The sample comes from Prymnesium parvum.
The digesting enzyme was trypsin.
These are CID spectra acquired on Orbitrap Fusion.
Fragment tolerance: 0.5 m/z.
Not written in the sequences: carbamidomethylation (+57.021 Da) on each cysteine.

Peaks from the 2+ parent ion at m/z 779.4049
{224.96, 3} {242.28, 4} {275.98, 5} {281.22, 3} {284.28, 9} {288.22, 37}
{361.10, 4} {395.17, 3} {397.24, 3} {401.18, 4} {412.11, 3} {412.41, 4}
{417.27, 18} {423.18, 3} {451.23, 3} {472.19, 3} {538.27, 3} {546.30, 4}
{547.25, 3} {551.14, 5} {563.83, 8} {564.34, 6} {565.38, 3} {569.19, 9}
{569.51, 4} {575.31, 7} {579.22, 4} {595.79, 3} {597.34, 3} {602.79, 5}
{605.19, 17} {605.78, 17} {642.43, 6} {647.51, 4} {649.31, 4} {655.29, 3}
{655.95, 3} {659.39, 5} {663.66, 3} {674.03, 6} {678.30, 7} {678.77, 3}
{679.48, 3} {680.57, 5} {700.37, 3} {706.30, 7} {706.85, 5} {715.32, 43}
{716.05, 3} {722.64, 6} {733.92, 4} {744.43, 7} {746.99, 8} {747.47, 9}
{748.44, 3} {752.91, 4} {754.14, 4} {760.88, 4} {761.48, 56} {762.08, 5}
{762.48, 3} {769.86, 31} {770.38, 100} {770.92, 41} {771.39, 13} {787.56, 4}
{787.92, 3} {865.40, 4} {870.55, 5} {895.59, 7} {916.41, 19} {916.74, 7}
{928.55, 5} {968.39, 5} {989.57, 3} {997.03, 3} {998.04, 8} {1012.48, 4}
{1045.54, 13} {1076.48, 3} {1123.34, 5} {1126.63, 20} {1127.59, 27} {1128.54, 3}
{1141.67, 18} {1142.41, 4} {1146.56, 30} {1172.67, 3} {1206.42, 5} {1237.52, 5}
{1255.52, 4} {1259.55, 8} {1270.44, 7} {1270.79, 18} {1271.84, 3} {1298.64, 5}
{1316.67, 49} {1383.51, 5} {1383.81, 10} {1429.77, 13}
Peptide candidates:
1) KP(+15.99)GLTEEQIEEIR	0.90
Chemical formula: C66H112N18O25
Monoisotopic mass: 1556.8046 Da
Error: -6.0 ppm
Share of listed intensity explained: 42%
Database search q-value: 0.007
Precursor neutral mass: 1556.795 Da
Order not fixed by the main ion series: G3-L4, E7-Q8
Fragment annotation: 242.28 -> b2, 281.22 -> b3-H2O, 288.22 -> y2, 395.17 -> b4-NH3, 412.41 -> b4, 417.27 -> y3, 546.30 -> y4, 659.39 -> y5, 715.32 -> y12++, 770.38 -> precursor-H2O++, 916.41 -> y7, 1012.48 -> b9, 1045.54 -> y8, 1141.67 -> b10, 1146.56 -> y9, 1270.79 -> b11, 1271.84 -> b11 isotope, 1298.64 -> y11-H2O, 1316.67 -> y11, 1383.81 -> b12, 1429.77 -> y12